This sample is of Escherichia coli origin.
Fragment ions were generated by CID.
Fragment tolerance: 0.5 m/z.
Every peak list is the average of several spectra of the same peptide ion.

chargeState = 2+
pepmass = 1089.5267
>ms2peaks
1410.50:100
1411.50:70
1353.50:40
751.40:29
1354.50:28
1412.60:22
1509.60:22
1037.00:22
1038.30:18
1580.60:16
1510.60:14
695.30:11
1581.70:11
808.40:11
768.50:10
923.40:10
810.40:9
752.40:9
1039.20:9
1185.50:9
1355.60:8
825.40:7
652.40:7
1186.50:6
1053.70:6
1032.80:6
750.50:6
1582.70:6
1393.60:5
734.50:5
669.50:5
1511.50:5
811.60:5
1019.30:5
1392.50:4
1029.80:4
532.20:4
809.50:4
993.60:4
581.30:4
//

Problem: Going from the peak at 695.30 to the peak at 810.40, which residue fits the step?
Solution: Observed difference: 115.10. Matching residue: aspartate (D). Residue mass: 115.03.

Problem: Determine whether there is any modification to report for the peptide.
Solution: No, there is none to report.

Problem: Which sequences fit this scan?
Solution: LENLQAVGPAFDLDYDQNR
Reliability: 0.99

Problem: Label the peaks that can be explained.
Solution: 1410.50 (y12), 1411.50 (y12 13C), 1353.50 (y11), 751.40 (b7-NH3), 1354.50 (y11 13C), 1509.60 (y13), 1038.30 (y8), 1580.60 (y14), 1510.60 (y13 13C), 695.30 (y5), 1581.70 (y14 13C), 808.40 (b8-NH3), 768.50 (b7), 923.40 (y7), 810.40 (y6), 752.40 (b7-NH3 13C), 1039.20 (y8 13C), 1185.50 (y9), 825.40 (b8), 652.40 (b6-NH3), 1186.50 (y9 13C), 1032.80 (y18++), 750.50 (b7-H2O), 1393.60 (y12-NH3), 669.50 (b6), 811.60 (y6 13C), 1392.50 (y12-H2O), 532.20 (y4), 809.50 (b8-NH3 13C), 993.60 (b10), 581.30 (b5-NH3)

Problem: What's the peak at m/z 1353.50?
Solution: Identity of m/z 1353.50: y11 - the last 11 residues (PAFDLDYDQNR), charge 1+.

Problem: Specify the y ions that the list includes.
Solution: y4, y5, y6, y7, y8, y9, y11, y12, y13, y14 and y18.

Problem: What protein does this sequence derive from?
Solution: ECA polysaccharide chain length modulation protein (wzzE, P0AG00), residues 268 to 286.

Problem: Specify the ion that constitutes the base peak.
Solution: The ion y12 gives the peak at m/z 1410.50; it corresponds to the last 12 residues (GPAFDLDYDQNR), charge 1+.